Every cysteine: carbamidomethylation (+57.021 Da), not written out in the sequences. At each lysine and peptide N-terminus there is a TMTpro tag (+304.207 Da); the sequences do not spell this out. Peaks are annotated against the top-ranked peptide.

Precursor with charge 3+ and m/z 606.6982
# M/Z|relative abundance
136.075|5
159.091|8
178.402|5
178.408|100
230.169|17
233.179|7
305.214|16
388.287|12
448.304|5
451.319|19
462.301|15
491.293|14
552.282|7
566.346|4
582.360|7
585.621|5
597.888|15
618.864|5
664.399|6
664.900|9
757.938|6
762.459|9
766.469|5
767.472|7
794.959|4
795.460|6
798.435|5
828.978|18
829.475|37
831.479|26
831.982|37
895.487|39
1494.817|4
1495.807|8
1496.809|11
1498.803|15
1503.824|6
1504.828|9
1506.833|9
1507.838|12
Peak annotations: y5 895.487; y1 451.319; tag ion 305.214; b2++ 462.301; b1 491.293; y6++ isotope 664.900; immonium W 159.091; y2 582.360; y6++ 664.399; b5++ 618.864; y4 798.435
Peptide: WKPSEMK
Certainty: 99%
Close rivals: nothing close
Chemical formula: C65[13C]21H139N13[15N]6O20S | Matched intensity: 25% | Bonds covered: 5 of 6 | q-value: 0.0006 | Protein: Ubiquitin carboxyl-terminal hydrolase 47 (USP47, Q96K76) | Position in protein: 1232-1238 | Precursor neutral mass: 1817.073 Da | Order taken from the database: S4-E5

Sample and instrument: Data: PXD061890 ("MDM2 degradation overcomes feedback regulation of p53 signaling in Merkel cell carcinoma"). The analysed material came from Homo sapiens. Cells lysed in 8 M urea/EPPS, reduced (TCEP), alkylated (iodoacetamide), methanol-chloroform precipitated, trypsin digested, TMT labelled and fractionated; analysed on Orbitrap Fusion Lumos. The peptides result from digestion with trypsin. How were the spectra acquired? On Orbitrap Fusion Lumos, using HCD.